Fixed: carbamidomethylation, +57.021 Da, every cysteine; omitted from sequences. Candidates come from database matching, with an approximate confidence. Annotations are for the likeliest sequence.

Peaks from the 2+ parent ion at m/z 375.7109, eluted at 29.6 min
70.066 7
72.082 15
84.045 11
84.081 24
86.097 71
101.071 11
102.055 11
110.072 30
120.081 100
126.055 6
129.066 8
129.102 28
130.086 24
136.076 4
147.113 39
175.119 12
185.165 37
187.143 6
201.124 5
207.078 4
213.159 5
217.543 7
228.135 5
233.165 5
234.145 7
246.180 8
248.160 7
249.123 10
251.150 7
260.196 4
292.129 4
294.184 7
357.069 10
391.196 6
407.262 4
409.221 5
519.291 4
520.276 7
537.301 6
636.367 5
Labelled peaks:
147.113	y1+ +K
294.184	y2+ +F
407.262	y3+ +L
129.066	b2+ +AG
129.102	y1-H2O+
130.086	y1-NH3+
101.071	a2+
84.045	imm(Q-NH3)
84.081	imm(K-NH3)
86.097	imm(L/I)
120.081	imm(F)
Likeliest peptide: AGSQLFK
Estimated confidence: more likely than not, 80%

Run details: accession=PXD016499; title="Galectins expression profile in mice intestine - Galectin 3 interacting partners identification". The sample was sourced from Mus musculus. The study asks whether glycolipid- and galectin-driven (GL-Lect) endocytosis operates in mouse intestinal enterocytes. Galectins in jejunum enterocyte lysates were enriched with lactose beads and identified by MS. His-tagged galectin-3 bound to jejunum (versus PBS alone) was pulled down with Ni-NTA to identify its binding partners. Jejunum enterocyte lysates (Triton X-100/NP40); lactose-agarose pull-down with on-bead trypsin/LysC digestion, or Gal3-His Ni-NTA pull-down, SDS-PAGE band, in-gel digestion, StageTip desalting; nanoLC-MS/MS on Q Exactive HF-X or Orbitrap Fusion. Recorded for this sample: strain: C57BL/6; material: jejunum enterocytes. The enzyme used for digestion was trypsin. Which fragmentation method? HCD.